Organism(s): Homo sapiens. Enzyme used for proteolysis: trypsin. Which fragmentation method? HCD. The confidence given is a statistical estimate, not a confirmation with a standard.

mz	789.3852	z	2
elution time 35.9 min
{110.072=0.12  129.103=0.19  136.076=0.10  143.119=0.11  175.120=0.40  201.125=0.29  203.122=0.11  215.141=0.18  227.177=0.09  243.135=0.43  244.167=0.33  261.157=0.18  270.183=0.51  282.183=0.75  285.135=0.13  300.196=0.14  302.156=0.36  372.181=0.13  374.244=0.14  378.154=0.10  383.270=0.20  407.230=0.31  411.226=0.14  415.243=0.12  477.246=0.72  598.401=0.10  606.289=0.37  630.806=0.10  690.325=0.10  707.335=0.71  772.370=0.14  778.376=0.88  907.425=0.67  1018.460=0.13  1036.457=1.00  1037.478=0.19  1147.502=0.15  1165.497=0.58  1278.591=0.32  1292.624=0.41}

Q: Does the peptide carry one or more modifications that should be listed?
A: Modifications to report: none.

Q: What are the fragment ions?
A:
175.120	y1+
201.125	b2+
215.141	internal LE-CO
243.135	internal LE
282.183	b3-H2O+
300.196	b3+
372.181	internal LEE
477.246	y5+
606.289	y6+
707.335	y7+
778.376	y8+
907.425	y9+
1018.460	y10-H2O+
1036.457	y10+
1147.502	y11-H2O+
1165.497	y11+
1278.591	y12+

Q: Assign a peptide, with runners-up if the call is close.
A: LSVLEEEATEGGTSR
Chance of being right: 0.90
Runners-up: none